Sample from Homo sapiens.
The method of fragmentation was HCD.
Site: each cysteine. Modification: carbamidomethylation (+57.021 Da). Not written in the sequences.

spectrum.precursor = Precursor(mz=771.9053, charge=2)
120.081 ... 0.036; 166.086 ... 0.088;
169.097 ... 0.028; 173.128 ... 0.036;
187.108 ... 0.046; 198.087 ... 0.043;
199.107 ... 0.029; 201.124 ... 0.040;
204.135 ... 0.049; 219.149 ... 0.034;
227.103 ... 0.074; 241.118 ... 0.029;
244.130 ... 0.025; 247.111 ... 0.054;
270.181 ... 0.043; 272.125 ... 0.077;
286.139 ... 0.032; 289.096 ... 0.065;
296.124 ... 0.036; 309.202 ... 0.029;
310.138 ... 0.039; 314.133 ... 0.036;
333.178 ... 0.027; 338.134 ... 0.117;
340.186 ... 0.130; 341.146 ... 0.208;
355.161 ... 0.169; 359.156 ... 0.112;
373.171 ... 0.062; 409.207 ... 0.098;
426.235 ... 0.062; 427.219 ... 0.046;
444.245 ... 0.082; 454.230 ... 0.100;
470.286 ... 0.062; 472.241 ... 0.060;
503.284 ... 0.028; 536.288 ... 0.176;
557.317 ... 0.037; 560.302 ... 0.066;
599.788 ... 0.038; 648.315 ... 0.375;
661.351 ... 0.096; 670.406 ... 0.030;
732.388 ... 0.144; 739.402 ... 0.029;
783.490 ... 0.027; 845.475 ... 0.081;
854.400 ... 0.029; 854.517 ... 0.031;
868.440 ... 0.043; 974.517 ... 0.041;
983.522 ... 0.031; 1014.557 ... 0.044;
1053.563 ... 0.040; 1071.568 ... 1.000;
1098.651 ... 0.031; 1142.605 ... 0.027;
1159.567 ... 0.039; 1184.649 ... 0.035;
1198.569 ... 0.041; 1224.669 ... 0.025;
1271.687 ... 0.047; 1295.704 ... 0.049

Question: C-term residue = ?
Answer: K (lysine).

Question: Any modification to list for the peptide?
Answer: Nope.

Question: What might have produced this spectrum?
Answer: GDVSLPEIATGGLEGK [99%]

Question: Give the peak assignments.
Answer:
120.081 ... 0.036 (?); 166.086 ... 0.088 (?);
169.097 ... 0.028 (?); 173.128 ... 0.036 (int(SL-CO));
187.108 ... 0.046 (y2-NH3); 198.087 ... 0.043 (?);
199.107 ... 0.029 (int(PE-CO)); 201.124 ... 0.040 (int(SL));
204.135 ... 0.049 (y2); 219.149 ... 0.034 (?);
227.103 ... 0.074 (int(PE)); 241.118 ... 0.029 (?);
244.130 ... 0.025 (a3); 247.111 ... 0.054 (?);
270.181 ... 0.043 (?); 272.125 ... 0.077 (b3);
286.139 ... 0.032 (?); 289.096 ... 0.065 (?);
296.124 ... 0.036 (?); 309.202 ... 0.029 (?);
310.138 ... 0.039 (?); 314.133 ... 0.036 (?);
333.178 ... 0.027 (y3); 338.134 ... 0.117 (?);
340.186 ... 0.130 (int(LPE)); 341.146 ... 0.208 (b4-H2O);
355.161 ... 0.169 (?); 359.156 ... 0.112 (b4);
373.171 ... 0.062 (?); 409.207 ... 0.098 (?);
426.235 ... 0.062 (?); 427.219 ... 0.046 (int(SLPE));
444.245 ... 0.082 (a5); 454.230 ... 0.100 (b5-H2O);
470.286 ... 0.062 (?); 472.241 ... 0.060 (b5);
503.284 ... 0.028 (y5); 536.288 ... 0.176 (y11 2+);
557.317 ... 0.037 (?); 560.302 ... 0.066 (y6);
599.788 ... 0.038 (?); 648.315 ... 0.375 (?);
661.351 ... 0.096 (y7); 670.406 ... 0.030 (?);
732.388 ... 0.144 (y8); 739.402 ... 0.029 (?);
783.490 ... 0.027 (?); 845.475 ... 0.081 (y9);
854.400 ... 0.029 (?); 854.517 ... 0.031 (?);
868.440 ... 0.043 (?); 974.517 ... 0.041 (y10);
983.522 ... 0.031 (?); 1014.557 ... 0.044 (?);
1053.563 ... 0.040 (y11-H2O); 1071.568 ... 1.000 (y11);
1098.651 ... 0.031 (?); 1142.605 ... 0.027 (?);
1159.567 ... 0.039 (?); 1184.649 ... 0.035 (y12);
1198.569 ... 0.041 (?); 1224.669 ... 0.025 (?);
1271.687 ... 0.047 (y13); 1295.704 ... 0.049 (?)

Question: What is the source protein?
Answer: Neuroblast differentiation-associated protein AHNAK (AHNAK, Q09666), residues 467 to 482.